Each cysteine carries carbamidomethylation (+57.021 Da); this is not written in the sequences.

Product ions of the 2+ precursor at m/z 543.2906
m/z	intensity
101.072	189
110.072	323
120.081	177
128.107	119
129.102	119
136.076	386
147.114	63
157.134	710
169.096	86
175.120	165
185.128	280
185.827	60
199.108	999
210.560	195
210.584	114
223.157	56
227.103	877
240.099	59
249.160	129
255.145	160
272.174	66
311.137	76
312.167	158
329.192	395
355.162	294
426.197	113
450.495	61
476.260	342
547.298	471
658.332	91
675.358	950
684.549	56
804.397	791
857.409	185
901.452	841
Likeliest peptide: LAPEQAFGPR, 99%
PTMs: none
Elemental formula: C49H76N14O14
Monoisotopic mass: 1084.5665 Da
Precursor mass error: +0.1 ppm
Bonds covered: 8 of 9
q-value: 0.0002
Source protein: Peptidyl-prolyl cis-trans isomerase (H16_A3032, Q0K7B4)
Protein's organism: Cupriavidus necator
Residues the ladder does not order: L1-A2
Annotation: 175.120 is y1, 272.174 is y2, 329.192 is y3, 476.260 is y4, 547.298 is y5, 675.358 is y6, 804.397 is y7, 901.452 is y8, 185.128 is b2, 255.145 is y2-NH3, 312.167 is y3-NH3, 658.332 is y6-NH3, 157.134 is a2, 169.096 is int. AP, 199.108 is int. PE-CO, 227.103 is int. PE, 355.162 is int. PEQ, 426.197 is int. APEQ, 101.072 is imm Q, 120.081 is imm F

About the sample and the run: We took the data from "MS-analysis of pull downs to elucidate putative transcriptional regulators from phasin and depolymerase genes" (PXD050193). Sample from Cupriavidus necator H16. Sample conditions: strain: Re2058/pCB113 (derived from H16); material: promoter pull-down eluate from crude protein extract; medium: mineral salts medium with canola oil and urea; treatment: promoter DNA pull-down. The peptides come from proteins digested with trypsin. These spectra were measured on Q Exactive HF. Charge deconvolution was applied to those fragments whose charge was readable.